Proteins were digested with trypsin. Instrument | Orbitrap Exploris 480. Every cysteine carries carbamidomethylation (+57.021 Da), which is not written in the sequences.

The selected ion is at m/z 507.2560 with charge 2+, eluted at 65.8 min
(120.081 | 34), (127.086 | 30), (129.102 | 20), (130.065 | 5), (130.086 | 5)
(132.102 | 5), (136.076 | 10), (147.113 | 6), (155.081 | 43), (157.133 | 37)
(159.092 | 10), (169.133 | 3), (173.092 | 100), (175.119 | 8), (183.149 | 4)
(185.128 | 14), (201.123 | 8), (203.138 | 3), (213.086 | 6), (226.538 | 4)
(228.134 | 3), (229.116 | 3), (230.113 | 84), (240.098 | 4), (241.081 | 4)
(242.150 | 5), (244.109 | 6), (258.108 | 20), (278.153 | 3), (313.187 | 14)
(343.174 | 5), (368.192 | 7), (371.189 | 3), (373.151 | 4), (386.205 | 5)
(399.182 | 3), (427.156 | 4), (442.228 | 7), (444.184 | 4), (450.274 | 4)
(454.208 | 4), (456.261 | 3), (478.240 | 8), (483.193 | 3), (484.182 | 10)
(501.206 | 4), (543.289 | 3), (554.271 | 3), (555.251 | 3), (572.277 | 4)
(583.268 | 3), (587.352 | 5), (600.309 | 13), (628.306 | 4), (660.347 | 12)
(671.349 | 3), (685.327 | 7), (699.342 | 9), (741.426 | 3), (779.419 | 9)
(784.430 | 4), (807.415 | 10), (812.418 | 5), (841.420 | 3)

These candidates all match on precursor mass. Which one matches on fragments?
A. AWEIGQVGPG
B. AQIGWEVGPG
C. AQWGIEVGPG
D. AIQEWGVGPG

D, AIQEWGVGPG.

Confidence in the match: 99%
What each peak is:
y2-H2O+: 155.08
a2+: 157.13
immonium W: 159.09
y2+: 173.09
b2+: 185.13
y3+: 230.11
int(QE-H2O): 240.10
int(IQ): 242.15
int(WG): 244.11
int(QE): 258.11
b3+: 313.19
int(WGV): 343.17
int(EWG): 373.15
y5+: 386.21
b4+: 442.23
int(QEW): 444.18
int(QEWG): 501.21
y6+: 572.28
b5+: 628.31
b6+: 685.33
b8+: 841.42